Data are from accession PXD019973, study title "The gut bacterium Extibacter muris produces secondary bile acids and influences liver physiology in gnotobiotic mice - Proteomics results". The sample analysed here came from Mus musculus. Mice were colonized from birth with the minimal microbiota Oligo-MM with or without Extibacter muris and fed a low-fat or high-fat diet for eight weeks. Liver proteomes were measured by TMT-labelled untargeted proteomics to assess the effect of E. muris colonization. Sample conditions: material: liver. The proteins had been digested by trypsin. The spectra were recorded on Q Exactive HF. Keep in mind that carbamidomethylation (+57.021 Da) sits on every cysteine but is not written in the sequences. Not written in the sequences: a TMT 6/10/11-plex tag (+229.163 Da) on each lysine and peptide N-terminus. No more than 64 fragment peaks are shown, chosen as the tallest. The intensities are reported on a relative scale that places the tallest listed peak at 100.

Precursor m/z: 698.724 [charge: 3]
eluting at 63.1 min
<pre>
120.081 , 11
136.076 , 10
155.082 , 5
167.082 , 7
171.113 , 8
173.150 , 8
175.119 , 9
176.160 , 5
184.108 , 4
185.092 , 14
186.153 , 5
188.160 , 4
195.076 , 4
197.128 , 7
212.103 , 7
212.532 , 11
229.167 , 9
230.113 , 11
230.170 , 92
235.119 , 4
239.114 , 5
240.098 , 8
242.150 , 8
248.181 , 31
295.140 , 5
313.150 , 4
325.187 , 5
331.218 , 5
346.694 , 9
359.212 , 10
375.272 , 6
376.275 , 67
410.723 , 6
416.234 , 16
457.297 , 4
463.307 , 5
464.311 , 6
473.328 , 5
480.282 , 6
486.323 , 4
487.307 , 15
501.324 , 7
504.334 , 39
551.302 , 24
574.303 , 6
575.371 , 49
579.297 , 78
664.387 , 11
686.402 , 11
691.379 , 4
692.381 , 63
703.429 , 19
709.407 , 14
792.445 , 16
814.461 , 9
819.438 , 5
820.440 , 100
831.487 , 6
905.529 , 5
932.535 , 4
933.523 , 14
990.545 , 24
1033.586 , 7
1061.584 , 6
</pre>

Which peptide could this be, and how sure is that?
EGYLQIGATTQQAQK (99%)

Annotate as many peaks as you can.
* 136.076 = Y immonium
* 171.113 = internal IG
* 212.103 = internal TQ-H2O
* 230.113 = internal TQ
* 230.170 = intact tag
* 242.150 = internal LQ
* 331.218 = a1
* 359.212 = b1
* 376.275 = y1
* 416.234 = b2
* 486.323 = y2-H2O
* 487.307 = y2-NH3
* 504.334 = y2
* 551.302 = a3
* 575.371 = y3
* 579.297 = b3
* 664.387 = a4
* 686.402 = y4-NH3
* 692.381 = b4
* 703.429 = y4
* 792.445 = a5
* 814.461 = y5-NH3
* 820.440 = b5
* 831.487 = y5
* 905.529 = a6
* 932.535 = y6
* 933.523 = b6
* 990.545 = b7
* 1033.586 = y7
* 1061.584 = b8

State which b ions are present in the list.
b1, b2, b3, b4, b5, b6, b7 and b8.

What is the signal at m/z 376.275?
The m/z 376.275 peak is y1, meaning the last residue (K), charge 1+.

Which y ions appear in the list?
y1, y2, y3, y4, y5, y6 and y7.